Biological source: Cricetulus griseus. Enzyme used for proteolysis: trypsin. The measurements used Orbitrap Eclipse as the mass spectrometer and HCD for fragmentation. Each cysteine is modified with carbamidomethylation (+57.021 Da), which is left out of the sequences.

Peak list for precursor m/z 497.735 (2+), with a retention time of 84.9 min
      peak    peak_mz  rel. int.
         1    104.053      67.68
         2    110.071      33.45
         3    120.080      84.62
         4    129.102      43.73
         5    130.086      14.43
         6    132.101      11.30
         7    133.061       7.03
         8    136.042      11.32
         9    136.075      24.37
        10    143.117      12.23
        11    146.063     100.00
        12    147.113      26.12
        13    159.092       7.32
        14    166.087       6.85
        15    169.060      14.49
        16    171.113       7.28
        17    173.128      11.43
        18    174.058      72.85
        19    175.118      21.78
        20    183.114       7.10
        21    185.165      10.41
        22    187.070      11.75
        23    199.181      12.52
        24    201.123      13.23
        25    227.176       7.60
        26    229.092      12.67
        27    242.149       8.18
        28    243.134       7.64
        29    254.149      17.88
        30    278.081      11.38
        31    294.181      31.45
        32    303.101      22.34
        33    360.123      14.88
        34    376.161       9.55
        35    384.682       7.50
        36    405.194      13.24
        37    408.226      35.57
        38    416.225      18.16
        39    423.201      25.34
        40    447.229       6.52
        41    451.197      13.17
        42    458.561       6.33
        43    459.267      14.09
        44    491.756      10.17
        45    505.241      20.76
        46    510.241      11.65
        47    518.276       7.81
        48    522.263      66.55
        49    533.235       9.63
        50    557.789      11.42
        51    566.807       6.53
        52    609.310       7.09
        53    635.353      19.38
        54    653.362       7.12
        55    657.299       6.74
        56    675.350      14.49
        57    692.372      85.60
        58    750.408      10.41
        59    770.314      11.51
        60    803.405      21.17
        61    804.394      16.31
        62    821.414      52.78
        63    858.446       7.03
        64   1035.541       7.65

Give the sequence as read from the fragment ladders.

Precursor (2+) at m/z 497.735: neutral mass 993.455 Da.

Reading from the C-terminal end, the y series starts at water plus a proton (19.018):
y1 147.113: +128.095 = K
y2 294.181: +147.068 = F
y3 408.226: +114.045 = N
y4 522.263: +114.037 = N
y5 635.353: +113.090 = L/I
y6 692.372: +57.019 = G
y7 821.414: +129.042 = E
Going from the last y ion to the whole peptide (MH+): 173.05 = M with the terminal +42.01

b ions read from the N-terminal end; the starting point is a proton (1.007):
b1 174.058: +173.051 = M with the terminal +42.01
b2 303.101: +129.043 = E
b3 360.123: +57.022 = G

The peptide comes out as (ac)-MEGINNFK, calculated mass 993.459 Da. The ladders do not distinguish L from I.

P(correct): 99%
Identified fragments: 104.053 imm. M; 120.080 imm. F; 129.102 y1-H2O; 130.086 y1-NH3; 143.117 internal GI-CO; 146.063 a1; 147.113 y1; 169.060 internal EG-H2O; 171.113 internal GI; 174.058 b1; 187.070 internal EG; 229.092 internal NN; 294.181 y2; 303.101 b2; 360.123 b3; 376.161 internal NNF; 408.226 y3; 505.241 y4-NH3; 522.263 y4; 635.353 y5; 675.350 y6-NH3; 692.372 y6; 803.405 y7-H2O; 804.394 y7-NH3; 821.414 y7